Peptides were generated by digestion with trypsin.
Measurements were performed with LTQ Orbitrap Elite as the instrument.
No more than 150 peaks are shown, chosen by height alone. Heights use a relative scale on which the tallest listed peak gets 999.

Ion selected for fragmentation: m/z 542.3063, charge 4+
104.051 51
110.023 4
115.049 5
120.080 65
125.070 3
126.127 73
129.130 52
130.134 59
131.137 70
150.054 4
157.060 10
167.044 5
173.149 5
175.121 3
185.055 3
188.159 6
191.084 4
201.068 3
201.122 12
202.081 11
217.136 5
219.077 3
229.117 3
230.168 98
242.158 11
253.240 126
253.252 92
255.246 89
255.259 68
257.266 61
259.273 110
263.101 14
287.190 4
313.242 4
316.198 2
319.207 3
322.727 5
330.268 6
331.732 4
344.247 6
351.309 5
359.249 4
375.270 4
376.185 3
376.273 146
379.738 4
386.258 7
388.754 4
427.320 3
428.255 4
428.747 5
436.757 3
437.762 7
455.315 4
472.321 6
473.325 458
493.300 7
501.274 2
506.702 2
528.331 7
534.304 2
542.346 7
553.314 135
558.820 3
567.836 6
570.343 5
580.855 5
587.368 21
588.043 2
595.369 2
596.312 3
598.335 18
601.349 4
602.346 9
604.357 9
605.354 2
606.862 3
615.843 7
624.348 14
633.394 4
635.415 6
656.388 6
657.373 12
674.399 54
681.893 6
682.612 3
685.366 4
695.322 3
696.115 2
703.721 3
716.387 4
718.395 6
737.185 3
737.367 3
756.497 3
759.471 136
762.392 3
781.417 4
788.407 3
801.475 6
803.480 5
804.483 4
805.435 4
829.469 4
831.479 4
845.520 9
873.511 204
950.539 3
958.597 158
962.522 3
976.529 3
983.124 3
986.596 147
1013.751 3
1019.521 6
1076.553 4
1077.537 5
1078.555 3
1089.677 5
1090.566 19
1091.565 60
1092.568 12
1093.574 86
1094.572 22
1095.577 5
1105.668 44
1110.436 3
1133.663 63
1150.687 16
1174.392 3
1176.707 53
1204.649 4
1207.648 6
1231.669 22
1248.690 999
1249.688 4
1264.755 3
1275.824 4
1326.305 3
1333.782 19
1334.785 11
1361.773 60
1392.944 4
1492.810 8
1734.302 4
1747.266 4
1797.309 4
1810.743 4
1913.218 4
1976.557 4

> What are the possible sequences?
#1 (tmt)-GK(tmt)DNLFDLMSNPK(tmt) - 99%

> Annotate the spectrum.
1248.690 [b7], 473.325 [y2], 873.511 [b4], 958.597 [a5], 986.596 [b5], 376.273 [y1], 759.471 [b3], 230.168 [tag ion], 126.127 [reporter], 131.137 [reporter], 120.080 [F immonium], 1133.663 [b6], 1361.773 [b8], 130.134 [reporter], 674.399 [y4], 129.130 [reporter], 104.051 [M immonium], 1105.668 [a6], 1231.669 [b7-17], 587.368 [y3], 1333.782 [a8], 263.101 [internal FD], 657.373 [y4-17], 201.122 [internal DL-28], 202.081 [internal SN], 1334.785 [a8 M+1], 845.520 [a4], 1492.810 [b9], 615.843 [b7-18^2+], 656.388 [y4-18], 570.343 [y3-17], 428.747 [b4-17^2+], 322.727 [b2^2+], 287.190 [b1], 781.417 [b10-18^2+], 191.084 [internal MS-28], 455.315 [y2-18], 805.435 [y5], 428.255 [b4-18^2+], 359.249 [y1-17], 1249.688 [b7 M+1], 788.407 [y5-17], 229.117 [internal DL], 376.185 [internal LFD], 558.820 [b6-17^2+], 201.068 [internal MS-18], 219.077 [internal MS]